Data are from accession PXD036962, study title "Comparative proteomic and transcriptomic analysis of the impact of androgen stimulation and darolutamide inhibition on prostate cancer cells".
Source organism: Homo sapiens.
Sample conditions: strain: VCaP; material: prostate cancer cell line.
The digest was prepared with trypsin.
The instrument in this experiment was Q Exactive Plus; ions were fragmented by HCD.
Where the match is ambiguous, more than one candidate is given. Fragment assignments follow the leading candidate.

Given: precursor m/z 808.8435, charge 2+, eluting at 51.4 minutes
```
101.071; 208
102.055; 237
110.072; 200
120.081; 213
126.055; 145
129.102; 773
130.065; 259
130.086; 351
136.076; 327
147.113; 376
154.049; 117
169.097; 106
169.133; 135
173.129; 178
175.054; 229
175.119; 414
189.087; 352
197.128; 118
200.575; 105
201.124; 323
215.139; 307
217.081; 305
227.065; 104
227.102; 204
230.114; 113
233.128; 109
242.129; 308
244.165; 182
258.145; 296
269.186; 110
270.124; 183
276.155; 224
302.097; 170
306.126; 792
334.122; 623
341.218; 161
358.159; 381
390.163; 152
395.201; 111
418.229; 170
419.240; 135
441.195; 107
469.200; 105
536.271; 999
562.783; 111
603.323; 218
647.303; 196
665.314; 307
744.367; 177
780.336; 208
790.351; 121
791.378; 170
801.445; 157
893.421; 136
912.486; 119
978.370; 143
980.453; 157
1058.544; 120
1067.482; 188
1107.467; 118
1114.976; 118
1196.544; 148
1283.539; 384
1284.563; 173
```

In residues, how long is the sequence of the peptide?
Its length is 13 residues.

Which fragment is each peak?
147.113	y1
276.155	y2
536.271	y4
665.314	y5
780.336	y6
893.421	y7
980.453	y8
1067.482	y9
1196.544	y10
1283.539	y11
334.122	b2
129.102	y1-H2O
130.086	y1-NH3
258.145	y2-H2O
647.303	y5-H2O
270.124	b2-CH4SO
306.126	a2
358.159	int LDE
390.163	int EPY
102.055	imm E
136.076	imm Y

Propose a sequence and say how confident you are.
M(+15.99)WSESSLDEPYEK (0.99)

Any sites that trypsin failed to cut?
No site was missed.